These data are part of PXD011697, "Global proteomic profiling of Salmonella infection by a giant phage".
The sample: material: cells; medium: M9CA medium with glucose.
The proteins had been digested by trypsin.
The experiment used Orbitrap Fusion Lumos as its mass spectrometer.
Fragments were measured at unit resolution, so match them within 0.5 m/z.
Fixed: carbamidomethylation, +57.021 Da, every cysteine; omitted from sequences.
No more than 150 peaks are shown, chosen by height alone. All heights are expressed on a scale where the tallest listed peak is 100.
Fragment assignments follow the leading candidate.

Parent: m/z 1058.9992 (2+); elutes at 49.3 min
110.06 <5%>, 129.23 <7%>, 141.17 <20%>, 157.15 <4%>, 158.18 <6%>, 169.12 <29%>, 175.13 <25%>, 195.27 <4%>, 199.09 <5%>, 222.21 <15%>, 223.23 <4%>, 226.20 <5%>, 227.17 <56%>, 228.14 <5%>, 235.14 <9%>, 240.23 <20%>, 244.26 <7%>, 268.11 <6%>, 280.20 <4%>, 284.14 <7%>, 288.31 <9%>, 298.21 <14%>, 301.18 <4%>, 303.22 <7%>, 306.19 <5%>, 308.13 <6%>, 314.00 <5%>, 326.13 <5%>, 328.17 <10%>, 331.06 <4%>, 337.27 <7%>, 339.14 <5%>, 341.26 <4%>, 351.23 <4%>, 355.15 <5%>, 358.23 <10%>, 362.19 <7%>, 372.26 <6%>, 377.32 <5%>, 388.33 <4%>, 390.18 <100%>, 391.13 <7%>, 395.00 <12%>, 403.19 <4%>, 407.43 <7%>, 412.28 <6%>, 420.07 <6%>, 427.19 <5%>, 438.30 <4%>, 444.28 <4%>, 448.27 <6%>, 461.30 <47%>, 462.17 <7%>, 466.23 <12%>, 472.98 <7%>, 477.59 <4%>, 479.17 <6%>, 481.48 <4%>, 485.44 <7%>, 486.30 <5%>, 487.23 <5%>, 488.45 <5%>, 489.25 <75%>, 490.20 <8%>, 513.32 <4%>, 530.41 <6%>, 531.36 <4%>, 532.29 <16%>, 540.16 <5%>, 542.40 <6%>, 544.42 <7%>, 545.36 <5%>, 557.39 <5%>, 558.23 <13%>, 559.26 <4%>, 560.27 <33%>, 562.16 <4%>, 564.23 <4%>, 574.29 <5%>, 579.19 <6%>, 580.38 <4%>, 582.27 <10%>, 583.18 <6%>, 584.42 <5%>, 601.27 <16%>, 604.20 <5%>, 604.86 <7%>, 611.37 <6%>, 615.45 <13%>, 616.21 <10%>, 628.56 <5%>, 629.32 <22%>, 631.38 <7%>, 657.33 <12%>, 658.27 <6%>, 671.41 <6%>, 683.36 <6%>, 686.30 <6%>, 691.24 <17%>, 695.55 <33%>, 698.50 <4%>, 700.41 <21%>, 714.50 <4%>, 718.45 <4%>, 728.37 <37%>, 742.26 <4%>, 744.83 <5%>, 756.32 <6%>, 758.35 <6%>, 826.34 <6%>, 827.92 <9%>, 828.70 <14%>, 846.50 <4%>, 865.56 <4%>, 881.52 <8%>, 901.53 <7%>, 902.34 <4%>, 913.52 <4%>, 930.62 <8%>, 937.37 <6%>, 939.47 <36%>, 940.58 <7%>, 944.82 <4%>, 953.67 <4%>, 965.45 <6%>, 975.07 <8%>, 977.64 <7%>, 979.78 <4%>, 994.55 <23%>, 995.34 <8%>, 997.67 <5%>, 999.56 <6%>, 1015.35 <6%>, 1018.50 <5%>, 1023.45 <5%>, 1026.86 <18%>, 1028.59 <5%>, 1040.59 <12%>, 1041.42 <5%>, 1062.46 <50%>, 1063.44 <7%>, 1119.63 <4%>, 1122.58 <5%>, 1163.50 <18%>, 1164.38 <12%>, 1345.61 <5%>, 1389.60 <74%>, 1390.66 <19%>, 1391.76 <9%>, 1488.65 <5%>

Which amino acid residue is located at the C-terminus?
Residue: arginine (R).

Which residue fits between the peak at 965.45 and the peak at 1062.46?
Taking the difference yields 97.01, in agreement with proline (P), residue mass 97.05.

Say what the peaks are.
175.13	y1
303.22	y2
489.25	y3
604.20	y4
691.24	y5
965.45	y7
1062.46	y8
1163.50	y9
582.27	y9++
1389.60	y11
695.55	y11++
1488.65	y12
939.47	y15++
975.07	y16++
169.12	b2
240.23	b3
337.27	b4
466.23	b5
629.32	b6
728.37	b7
157.15	y1-H2O
222.21	b3-H2O
448.27	b5-H2O
611.37	b6-H2O
141.17	a2
438.30	a5
601.27	a6
700.41	a7
110.06	H immonium
490.20	y3 iso1
1063.44	y8 iso1
1164.38	y9 iso1
1390.66	y11 iso1

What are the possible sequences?
APAPEYVPETPHHSDWQR (prob. 0.99)

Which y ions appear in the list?
y1, y2, y3, y4, y5, y7, y8, y9, y11, y12, y15 and y16.